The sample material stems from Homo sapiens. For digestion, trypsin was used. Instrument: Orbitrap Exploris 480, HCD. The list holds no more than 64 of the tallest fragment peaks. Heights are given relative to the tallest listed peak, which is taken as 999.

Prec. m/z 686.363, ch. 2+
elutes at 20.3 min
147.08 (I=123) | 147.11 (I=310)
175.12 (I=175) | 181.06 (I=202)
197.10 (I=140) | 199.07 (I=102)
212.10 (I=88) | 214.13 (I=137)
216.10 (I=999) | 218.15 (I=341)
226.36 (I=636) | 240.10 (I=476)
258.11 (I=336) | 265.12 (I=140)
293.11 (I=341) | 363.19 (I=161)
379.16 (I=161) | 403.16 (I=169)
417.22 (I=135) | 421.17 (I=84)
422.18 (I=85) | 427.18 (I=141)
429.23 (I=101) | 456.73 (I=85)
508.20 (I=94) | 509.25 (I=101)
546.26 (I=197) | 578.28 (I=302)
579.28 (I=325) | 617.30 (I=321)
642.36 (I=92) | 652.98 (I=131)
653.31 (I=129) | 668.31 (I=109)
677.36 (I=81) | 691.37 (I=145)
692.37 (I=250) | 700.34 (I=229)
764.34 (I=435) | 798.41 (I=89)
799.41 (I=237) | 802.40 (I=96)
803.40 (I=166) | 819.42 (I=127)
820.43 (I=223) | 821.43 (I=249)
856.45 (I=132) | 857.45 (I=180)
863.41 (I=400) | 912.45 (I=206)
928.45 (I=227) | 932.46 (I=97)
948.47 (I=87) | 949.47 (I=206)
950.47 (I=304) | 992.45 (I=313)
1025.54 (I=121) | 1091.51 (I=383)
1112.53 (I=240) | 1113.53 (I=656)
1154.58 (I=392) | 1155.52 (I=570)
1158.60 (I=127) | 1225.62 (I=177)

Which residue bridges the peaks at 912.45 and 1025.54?
They sit 113.09 apart, and that matches leucine or isoleucine (L/I) (residue mass 113.08).

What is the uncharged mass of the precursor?
Taking the proton mass 1.00728 off the m/z and then multiplying by 2 gives 1370.711 Da.

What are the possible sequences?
{"GRPSLTGENLEAK": "98%"}

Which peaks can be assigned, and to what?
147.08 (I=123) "?" | 147.11 (I=310) "y1"
175.12 (I=175) "?" | 181.06 (I=202) "?"
197.10 (I=140) "b2-NH3" | 199.07 (I=102) "?"
212.10 (I=88) "?" | 214.13 (I=137) "b2"
216.10 (I=999) "?" | 218.15 (I=341) "y2"
226.36 (I=636) "?" | 240.10 (I=476) "?"
258.11 (I=336) "?" | 265.12 (I=140) "?"
293.11 (I=341) "?" | 363.19 (I=161) "?"
379.16 (I=161) "?" | 403.16 (I=169) "?"
417.22 (I=135) "?" | 421.17 (I=84) "?"
422.18 (I=85) "?" | 427.18 (I=141) "?"
429.23 (I=101) "?" | 456.73 (I=85) "b9++"
508.20 (I=94) "?" | 509.25 (I=101) "?"
546.26 (I=197) "?" | 578.28 (I=302) "?"
579.28 (I=325) "?" | 617.30 (I=321) "?"
642.36 (I=92) "?" | 652.98 (I=131) "?"
653.31 (I=129) "?" | 668.31 (I=109) "?"
677.36 (I=81) "precursor-H2O++" | 691.37 (I=145) "?"
692.37 (I=250) "?" | 700.34 (I=229) "?"
764.34 (I=435) "?" | 798.41 (I=89) "b8"
799.41 (I=237) "?" | 802.40 (I=96) "?"
803.40 (I=166) "?" | 819.42 (I=127) "?"
820.43 (I=223) "?" | 821.43 (I=249) "?"
856.45 (I=132) "?" | 857.45 (I=180) "?"
863.41 (I=400) "?" | 912.45 (I=206) "b9"
928.45 (I=227) "?" | 932.46 (I=97) "?"
948.47 (I=87) "?" | 949.47 (I=206) "?"
950.47 (I=304) "?" | 992.45 (I=313) "?"
1025.54 (I=121) "b10" | 1091.51 (I=383) "?"
1112.53 (I=240) "?" | 1113.53 (I=656) "?"
1154.58 (I=392) "b11" | 1155.52 (I=570) "?"
1158.60 (I=127) "y11" | 1225.62 (I=177) "b12"
Another precursor seems to contribute: SQYEVM(ox)AEQNR, 2+, precursor 685.80. Ions: 175.12: y1 | 216.10: b2 | 379.16: b3 | 417.22: y3 | 508.20: b4 | 546.26: y4 | 617.30: y5 | 764.34: y6 | 863.41: y7 | 992.45: y8